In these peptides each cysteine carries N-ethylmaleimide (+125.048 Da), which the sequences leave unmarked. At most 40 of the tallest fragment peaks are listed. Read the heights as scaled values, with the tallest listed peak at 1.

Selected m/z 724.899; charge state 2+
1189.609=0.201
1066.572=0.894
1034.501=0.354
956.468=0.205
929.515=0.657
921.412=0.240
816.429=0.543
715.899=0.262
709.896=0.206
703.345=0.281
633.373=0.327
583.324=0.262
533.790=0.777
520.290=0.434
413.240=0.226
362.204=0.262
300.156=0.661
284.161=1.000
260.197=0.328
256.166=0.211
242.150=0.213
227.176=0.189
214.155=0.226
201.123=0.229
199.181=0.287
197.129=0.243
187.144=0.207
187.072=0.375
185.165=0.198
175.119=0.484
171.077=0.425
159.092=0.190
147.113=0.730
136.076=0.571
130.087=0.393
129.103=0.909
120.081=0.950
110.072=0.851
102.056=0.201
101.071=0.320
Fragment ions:
147.113	y1 +K
260.197	y2 +I
703.345	y5 +CSQ
816.429	y6 +L
929.515	y7 +L
1066.572	y8 +H
533.790	y8^2
583.324	y9^2 +V
171.077	b2 +[Delta:H(2)C(2)]-SG
284.161	b3 +L
520.290	b5 +VH
633.373	b6 +L
1189.609	b10
129.103	y1-H2O
130.087	y1-NH3
256.166	a3
715.899	p-H2O^2
199.181	internal LL-CO
214.155	internal QI-CO
227.176	internal LL
242.150	internal QI
101.071	immonium Q
110.072	immonium H
What it could be:
1) [Delta:H(2)C(2)]-SGLVHLLCSQIK 80%
Observed mass: 1447.783 Da

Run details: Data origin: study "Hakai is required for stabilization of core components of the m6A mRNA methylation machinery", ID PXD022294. The sample under study is from Drosophila melanogaster. Sample details: strain: S2R+; material: cells; genotype: control knockdown (lacZ dsRNA). Protease used: trypsin. Setup: Q Exactive Plus, HCD.